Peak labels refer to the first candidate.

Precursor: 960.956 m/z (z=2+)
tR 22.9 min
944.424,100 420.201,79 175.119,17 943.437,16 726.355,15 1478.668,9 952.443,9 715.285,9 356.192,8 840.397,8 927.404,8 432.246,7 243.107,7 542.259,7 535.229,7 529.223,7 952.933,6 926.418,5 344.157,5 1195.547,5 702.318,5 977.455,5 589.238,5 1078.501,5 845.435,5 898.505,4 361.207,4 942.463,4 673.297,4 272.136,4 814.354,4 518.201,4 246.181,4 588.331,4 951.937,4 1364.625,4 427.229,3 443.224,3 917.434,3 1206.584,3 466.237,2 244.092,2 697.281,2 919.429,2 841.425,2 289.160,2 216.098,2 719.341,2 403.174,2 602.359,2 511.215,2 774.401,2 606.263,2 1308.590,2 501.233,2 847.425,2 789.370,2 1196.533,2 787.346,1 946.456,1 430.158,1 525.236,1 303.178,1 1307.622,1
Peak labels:
| m/z | ion |
|---|---|
| 175.119 | y1 |
| 303.178 | y2 |
| 466.237 | y3 |
| 726.355 | y5 |
| 840.397 | y6 |
| 977.455 | y7 |
| 1078.501 | y8 |
| 1206.584 | y9 |
| 1307.622 | y10 |
| 1364.625 | y11 |
| 1478.668 | y12 |
| 789.370 | y13++ |
| 917.434 | y16++ |
| 216.098 | b3 |
| 344.157 | b4 |
| 443.224 | b5 |
| 1195.547 | b12 |
| 926.418 | b10-H2O |
| 927.404 | b10-NH3 |
| 719.341 | b14-H2O++ |
| 951.937 | prec-H2O++ |
| 952.443 | prec-NH3++ |
| 356.192 | internal-GAQV |
Ranked matches:
1. SGAQVNGTQTHNPYYQR: 99%
Formula: C81H121N27O28
Share of listed intensity explained: 27%
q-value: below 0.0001
From protein: DNA helicase (A0A7M7GE33)
Location: 935-951
Order not fixed by the main ion series: G2-A3, P13-Y14

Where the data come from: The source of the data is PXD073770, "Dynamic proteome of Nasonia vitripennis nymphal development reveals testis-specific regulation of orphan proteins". The origin of the sample is Nasonia vitripennis. The protease here was trypsin. What were the spectra measured on? Q Exactive HF.